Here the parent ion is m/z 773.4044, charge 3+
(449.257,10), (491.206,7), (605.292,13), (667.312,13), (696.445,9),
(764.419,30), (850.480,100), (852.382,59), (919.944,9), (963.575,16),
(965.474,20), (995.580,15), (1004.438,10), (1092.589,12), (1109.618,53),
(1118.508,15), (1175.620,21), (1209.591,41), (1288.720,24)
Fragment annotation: y6 = 667.312, y8 +GQ = 852.382, y9 +L = 965.474, y11 +PF = 1209.591, y11²⁺ = 605.292, b7 = 696.445, b12 = 995.580, b13 +N = 1109.618, b13-NH3 = 1092.589
Sequence: KIGQVAVGGAGGNPFLGQSMSSQK
How sure: probable
Other candidates: none close
Mods: none | Theoretical neutral mass: 2317.1849 Da | Intensity explained: 49% | Backbone bonds with an ion: 6 of 23 | Observed mass: 2317.191 Da | Stretches of unproven order: K1-V7, G8-G12, P14-F15, G17-Q18, S19-K24

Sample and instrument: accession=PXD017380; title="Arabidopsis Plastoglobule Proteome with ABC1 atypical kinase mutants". Source species: Arabidopsis thaliana. The sample: strain: Col-0; time: 2.5 weeks growth; medium: soil, 16 hour photoperiod. The proteins were cleaved with trypsin. The data come from Q Exactive.